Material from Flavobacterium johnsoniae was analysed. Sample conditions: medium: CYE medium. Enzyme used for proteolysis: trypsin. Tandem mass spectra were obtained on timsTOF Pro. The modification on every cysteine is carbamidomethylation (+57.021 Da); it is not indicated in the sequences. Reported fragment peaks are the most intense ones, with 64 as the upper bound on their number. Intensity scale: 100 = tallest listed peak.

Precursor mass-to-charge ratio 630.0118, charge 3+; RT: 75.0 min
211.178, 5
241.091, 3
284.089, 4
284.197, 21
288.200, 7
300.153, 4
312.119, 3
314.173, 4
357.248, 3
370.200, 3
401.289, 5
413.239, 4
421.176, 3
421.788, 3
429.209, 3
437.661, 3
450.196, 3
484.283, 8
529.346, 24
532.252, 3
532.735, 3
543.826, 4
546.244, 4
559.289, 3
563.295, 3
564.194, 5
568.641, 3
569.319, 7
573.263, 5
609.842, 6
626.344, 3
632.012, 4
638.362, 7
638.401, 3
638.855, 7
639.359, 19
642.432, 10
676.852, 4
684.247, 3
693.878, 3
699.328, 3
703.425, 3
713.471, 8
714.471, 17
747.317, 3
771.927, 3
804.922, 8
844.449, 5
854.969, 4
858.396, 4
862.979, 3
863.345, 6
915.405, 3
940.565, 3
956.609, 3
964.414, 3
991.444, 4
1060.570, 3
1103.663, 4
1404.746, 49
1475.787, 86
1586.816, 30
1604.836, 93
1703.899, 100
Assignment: ALVEAEGDFDKAIQILR
P(correct): 0.99
Also possible: none found
Modifications: none; Elemental formula: C84H138N22O27; Theoretical neutral mass: 1887.0102 Da; Precursor mass error: +1.8 ppm; Matched intensity: 71%; Bond coverage: 12 of 16; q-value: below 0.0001; Measured neutral mass: 1887.014 Da; Residues the ladder does not order: A1-L2, F9-K11, L16-R17
Interpreted peaks: b3+ (284.20); y2+ (288.20); int. VEA (300.15); y3+ (401.29); b4+ (413.24); b5+ (484.28); y4+ (529.35); y9-NH3++ (543.83); y15+++ (568.64); y10++ (609.84); y11++ (638.36); y5+ (642.43); y12-H2O++ (693.88); y6+ (713.47); y9+ (1103.66); y12+ (1404.75); y13+ (1475.79); y14-H2O+ (1586.82); y14+ (1604.84); y15+ (1703.90)